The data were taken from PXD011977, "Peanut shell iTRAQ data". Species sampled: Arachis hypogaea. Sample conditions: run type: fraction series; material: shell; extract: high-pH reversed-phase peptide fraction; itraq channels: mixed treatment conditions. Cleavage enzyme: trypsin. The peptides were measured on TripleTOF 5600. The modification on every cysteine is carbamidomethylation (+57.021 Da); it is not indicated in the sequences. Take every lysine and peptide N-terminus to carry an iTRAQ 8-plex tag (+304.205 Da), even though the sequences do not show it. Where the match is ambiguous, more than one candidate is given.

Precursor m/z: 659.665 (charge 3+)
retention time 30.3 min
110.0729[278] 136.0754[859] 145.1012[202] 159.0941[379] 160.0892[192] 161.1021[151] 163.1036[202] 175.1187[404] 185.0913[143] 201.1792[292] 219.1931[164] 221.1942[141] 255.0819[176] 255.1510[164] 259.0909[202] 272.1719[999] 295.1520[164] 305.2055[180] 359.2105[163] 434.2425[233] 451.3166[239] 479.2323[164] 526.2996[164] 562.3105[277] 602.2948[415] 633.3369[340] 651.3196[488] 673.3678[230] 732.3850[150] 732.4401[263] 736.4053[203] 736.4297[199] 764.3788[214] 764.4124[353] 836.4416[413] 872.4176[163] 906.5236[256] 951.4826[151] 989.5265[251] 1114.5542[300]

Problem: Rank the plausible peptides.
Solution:
* SSDGLVYDYFTIHR (99%)

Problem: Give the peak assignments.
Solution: immonium H = 110.0729, immonium Y = 136.0754, y(1) = 175.1187, y(2)-NH3 = 295.1520, y(4) = 526.2996, b(4) = 651.3196, y(5) = 673.3678, b(5) = 764.4124, y(6) = 836.4416, y(7) = 951.4826